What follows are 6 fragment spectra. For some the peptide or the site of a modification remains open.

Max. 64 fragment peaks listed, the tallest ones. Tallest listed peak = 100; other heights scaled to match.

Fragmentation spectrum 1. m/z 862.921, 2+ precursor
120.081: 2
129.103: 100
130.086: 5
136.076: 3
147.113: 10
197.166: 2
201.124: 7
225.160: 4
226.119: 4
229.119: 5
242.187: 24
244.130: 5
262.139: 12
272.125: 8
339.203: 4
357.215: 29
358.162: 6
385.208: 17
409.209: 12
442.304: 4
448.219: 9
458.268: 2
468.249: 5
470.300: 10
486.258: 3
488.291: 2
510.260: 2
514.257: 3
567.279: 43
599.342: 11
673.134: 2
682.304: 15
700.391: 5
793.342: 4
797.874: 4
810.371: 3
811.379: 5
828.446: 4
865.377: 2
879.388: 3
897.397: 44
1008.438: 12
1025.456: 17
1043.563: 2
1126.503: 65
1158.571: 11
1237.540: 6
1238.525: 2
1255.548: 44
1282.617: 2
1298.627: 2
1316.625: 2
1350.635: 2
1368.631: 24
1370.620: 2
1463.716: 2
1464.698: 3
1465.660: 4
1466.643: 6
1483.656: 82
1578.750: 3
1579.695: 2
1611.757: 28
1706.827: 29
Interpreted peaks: y1 +K at 147.113, y2 +D at 262.139, y3 +F at 409.209, y4 +T at 510.260, y5 +G at 567.279, y6 +D at 682.304, y7 +Q at 810.371, y8 +S at 897.397, y9 +Q at 1025.456, y10 +T at 1126.503, y11 +E at 1255.548, y12 +L at 1368.631, y13 +D at 1483.656, y14 +K at 1611.757, b2 +LK at 242.187, b3 +D at 357.215, b4 +L at 470.300, b5 +E at 599.342, b6 +T at 700.391, b7 +Q at 828.446, b10 +SQD at 1158.571, b12 +GT at 1316.625, b13 +F at 1463.716, y1-H2O at 129.103, y1-NH3 at 130.086, y2-H2O at 244.130, y7-NH3 at 793.342, y8-H2O at 879.388, y9-NH3 at 1008.438, y11-H2O at 1237.540, y11-NH3 at 1238.525, y13-H2O at 1465.660, y13-NH3 at 1466.643, y14-NH3++ at 797.874, b2-NH3 at 225.160, b3-H2O at 339.203, b12-H2O at 1298.627, a4 at 442.304, internal DL-CO at 201.124, internal DL at 229.119, internal DLE at 358.162, internal KDLE at 486.258, F immonium at 120.081
Interpretation: LKDLETQSQDGTFDK
Estimated probability: 99%
PTMs: none; Calculated monoisotopic mass: 1723.8265 Da; Intensity explained: 87%; Protein's organism: Enterobacter cloacae; Residues whose order the peaks leave open: none

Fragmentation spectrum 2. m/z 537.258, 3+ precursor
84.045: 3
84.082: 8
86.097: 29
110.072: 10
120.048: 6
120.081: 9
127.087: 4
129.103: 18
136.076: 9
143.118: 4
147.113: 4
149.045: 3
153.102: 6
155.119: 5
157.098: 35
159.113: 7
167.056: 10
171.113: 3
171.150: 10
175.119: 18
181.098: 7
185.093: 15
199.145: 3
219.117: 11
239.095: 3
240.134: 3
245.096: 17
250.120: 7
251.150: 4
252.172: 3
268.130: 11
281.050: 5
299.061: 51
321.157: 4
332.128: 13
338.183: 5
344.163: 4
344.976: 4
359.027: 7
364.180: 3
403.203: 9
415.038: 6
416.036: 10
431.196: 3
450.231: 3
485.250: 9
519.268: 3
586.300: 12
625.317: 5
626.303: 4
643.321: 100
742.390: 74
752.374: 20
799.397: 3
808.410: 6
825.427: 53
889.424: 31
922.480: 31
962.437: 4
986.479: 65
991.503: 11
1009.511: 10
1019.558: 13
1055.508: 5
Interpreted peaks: no assignments
Interpretation: no confident match

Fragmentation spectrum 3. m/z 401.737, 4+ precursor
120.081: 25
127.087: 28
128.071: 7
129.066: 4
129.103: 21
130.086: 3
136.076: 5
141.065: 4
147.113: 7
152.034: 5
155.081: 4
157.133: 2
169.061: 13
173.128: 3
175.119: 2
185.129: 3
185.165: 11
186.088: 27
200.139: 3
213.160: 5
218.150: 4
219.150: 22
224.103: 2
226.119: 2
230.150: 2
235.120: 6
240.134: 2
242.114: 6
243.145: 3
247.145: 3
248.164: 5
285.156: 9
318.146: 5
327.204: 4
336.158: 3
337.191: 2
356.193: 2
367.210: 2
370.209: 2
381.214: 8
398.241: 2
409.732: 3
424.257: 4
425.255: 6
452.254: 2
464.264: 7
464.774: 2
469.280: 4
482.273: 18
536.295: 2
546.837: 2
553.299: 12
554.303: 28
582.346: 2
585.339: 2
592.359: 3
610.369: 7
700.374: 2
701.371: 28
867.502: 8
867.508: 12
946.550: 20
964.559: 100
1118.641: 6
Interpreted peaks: no assignments
Interpretation: no reliable match

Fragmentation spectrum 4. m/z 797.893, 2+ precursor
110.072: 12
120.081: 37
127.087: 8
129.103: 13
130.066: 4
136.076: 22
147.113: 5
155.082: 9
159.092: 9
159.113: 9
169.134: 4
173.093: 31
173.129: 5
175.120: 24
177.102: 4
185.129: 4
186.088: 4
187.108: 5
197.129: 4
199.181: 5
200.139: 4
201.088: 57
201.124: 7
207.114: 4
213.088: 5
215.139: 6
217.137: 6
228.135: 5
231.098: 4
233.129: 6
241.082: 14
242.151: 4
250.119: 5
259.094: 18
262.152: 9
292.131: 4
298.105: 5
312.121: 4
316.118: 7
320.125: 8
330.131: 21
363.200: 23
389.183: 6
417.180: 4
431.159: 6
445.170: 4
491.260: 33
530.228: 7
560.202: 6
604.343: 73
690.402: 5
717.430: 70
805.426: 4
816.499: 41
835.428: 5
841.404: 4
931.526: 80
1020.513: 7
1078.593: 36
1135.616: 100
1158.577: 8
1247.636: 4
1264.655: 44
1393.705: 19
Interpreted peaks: no assignments
Interpretation: unassigned

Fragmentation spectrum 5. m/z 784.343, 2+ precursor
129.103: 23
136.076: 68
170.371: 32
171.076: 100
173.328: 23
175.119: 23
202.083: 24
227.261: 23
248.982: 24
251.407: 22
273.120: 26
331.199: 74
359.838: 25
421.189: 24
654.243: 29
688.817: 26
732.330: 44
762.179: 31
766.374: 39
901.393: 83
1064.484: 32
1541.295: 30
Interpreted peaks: no assignments
Interpretation: unknown

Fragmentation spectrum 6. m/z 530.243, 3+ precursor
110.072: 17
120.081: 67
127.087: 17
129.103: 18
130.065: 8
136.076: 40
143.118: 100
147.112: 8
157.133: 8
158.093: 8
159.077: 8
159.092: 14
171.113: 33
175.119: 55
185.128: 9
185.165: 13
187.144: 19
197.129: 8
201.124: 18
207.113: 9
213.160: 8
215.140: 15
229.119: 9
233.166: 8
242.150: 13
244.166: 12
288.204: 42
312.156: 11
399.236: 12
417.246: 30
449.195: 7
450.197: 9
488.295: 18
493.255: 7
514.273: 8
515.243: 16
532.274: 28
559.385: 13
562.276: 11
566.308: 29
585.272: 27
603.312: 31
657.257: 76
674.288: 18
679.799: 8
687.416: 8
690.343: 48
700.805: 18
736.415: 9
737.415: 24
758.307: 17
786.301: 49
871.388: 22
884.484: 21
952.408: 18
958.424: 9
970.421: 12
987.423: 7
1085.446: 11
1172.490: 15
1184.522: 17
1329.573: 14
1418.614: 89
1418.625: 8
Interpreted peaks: no assignments
Interpretation: no peptide assigned

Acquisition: Species sampled: Enterobacter cloacae. Proteins were proteolysed with trypsin. The instrument in this experiment was Q Exactive Plus. The software merged each recognised isotope cluster into one peak at charge 1.